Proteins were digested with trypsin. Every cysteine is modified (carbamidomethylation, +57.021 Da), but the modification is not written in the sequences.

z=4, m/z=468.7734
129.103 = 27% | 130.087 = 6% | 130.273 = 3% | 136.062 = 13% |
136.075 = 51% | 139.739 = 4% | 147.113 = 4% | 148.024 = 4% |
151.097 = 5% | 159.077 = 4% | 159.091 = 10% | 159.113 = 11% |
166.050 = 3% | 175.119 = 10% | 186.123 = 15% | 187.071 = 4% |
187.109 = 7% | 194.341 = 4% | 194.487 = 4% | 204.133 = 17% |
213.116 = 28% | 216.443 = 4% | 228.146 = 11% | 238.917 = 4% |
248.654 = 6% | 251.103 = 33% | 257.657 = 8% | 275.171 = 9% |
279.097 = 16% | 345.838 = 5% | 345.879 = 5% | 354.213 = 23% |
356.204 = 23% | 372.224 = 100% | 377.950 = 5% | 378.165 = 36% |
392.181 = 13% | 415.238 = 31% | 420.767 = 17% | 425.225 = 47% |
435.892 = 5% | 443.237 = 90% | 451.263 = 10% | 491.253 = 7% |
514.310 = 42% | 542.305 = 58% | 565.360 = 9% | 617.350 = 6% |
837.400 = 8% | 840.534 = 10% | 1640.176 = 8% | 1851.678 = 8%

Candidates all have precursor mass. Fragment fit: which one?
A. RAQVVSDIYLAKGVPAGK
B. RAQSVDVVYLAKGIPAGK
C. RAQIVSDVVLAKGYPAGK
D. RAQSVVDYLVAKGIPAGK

RAQSVVDYLVAKGIPAGK, listed as D.

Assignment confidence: 99%
Ions assigned: [(147.113, "y1"), (204.133, "y2"), (275.171, "y3"), (372.224, "y4"), (840.534, "y9"), (420.767, "y9++"), (228.146, "b2"), (356.204, "b3"), (443.237, "b4"), (542.305, "b5"), (129.103, "y1-H2O"), (130.087, "y1-NH3"), (186.123, "y2-H2O"), (187.109, "y2-NH3"), (354.213, "y4-H2O"), (425.225, "b4-H2O"), (213.116, "b4-H2O++"), (415.238, "a4"), (514.310, "a5"), (251.103, "internal-DY-CO"), (279.097, "internal-DY"), (378.165, "internal-VDY"), (392.181, "internal-DYL"), (491.253, "internal-VDYL"), (136.075, "Y immonium")]